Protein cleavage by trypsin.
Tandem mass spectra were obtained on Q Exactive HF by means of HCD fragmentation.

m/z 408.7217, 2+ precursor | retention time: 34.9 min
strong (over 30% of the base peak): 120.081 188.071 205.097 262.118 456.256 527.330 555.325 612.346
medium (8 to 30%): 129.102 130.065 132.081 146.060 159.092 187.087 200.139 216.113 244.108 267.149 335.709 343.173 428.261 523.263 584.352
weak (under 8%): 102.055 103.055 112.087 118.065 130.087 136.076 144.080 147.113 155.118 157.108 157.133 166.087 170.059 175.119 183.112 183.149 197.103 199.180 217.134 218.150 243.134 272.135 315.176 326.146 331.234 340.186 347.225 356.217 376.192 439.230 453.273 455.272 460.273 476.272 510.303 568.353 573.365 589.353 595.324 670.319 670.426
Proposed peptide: RGELVGW
Conf.: probable, 95%
Modifications: none
Explained intensity: 50%
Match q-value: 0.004
Observed mass: 815.429 Da
Stretches of unproven order: R1-E3
Identified fragments:
527.33 → a5
205.10 → y1
262.12 → y2
456.26 → b4
555.33 → b5
612.35 → b6
159.09 → imm(W)
343.17 → b3
584.35 → a6
428.26 → a4
244.11 → y2-H2O
187.09 → y1-H2O
326.15 → b3-NH3
595.32 → b6-NH3
315.18 → a3
112.09 → imm(R-NH3)
439.23 → b4-NH3
197.10 → b2-NH3
102.06 → imm(E)